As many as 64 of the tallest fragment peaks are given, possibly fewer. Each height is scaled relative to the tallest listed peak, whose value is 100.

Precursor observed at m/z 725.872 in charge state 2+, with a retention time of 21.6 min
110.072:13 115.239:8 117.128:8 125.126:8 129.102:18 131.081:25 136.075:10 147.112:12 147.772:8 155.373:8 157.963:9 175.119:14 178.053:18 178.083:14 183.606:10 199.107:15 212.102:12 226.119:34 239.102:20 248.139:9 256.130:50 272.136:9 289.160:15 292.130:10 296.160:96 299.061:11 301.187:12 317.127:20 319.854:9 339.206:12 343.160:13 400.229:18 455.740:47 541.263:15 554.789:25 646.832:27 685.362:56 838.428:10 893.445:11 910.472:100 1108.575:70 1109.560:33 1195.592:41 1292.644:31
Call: [+57.0215]-TPSPTPQPTSPQR
How sure: fair, 70%
Ions assigned: 131.081 a(1), 175.119 y(1), 199.107 internal PT, 226.119 internal PQ, 256.130 b(2), 296.160 internal PTP, 343.160 b(3), 400.229 y(3), 455.740 y(8) 2+, 541.263 b(5), 554.789 y(10) 2+, 646.832 y(12) 2+, 685.362 y(6), 893.445 y(8)-NH3, 910.472 y(8), 1108.575 y(10), 1292.644 y(12)

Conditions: Organism(s): Homo sapiens. Conditions of this sample: strain: HepG2; material: cell lysate; genotype: stable expression of FLAG-tagged CAD; treatment: pull-down with bait FLAG-CAD; extract: anti-FLAG M2 affinity purification, on-bead tryptic digest. The peptides come from proteins digested with trypsin. The mass spectrometer used was Q Exactive, with HCD as the fragmentation method.